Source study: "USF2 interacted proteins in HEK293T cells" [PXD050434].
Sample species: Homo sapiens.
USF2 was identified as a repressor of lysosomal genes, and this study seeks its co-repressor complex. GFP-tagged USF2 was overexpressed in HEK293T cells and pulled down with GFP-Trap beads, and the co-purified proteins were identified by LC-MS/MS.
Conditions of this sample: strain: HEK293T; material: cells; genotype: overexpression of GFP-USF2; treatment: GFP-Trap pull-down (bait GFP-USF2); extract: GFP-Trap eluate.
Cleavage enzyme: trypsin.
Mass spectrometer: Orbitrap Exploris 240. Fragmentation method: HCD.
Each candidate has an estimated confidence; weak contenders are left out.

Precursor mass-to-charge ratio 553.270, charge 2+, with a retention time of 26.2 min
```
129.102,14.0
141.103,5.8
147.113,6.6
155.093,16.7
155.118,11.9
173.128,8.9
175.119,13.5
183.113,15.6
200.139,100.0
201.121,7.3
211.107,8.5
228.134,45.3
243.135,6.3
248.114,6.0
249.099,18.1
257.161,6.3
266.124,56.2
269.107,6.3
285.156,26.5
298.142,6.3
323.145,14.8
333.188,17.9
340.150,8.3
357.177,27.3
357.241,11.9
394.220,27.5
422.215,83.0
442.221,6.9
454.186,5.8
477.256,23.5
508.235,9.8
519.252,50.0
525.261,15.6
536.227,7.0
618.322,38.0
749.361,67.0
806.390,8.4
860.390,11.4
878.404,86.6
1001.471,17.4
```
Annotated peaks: y1 (175.119) | y3 (333.188) | y5 (519.252) | y6 (618.322) | y7 (749.361) | y8 (878.404) | b2 (228.134) | b3 (357.177) | y8-H2O (860.390) | b2-NH3 (211.107) | b3-NH3 (340.150) | a2 (200.139) | int LE (243.135)
Candidates, best first:
1. NLEMVGEGTR 99%
Monoisotopic mass: 1104.5234 Da | Intensity explained: 52% | Bonds covered: 6 of 9 | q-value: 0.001 | From protein: Upstream stimulatory factor 2 (USF2, Q15853) | Residues: 336-345 | Species: Homo sapiens | Measured neutral mass: 1104.525 Da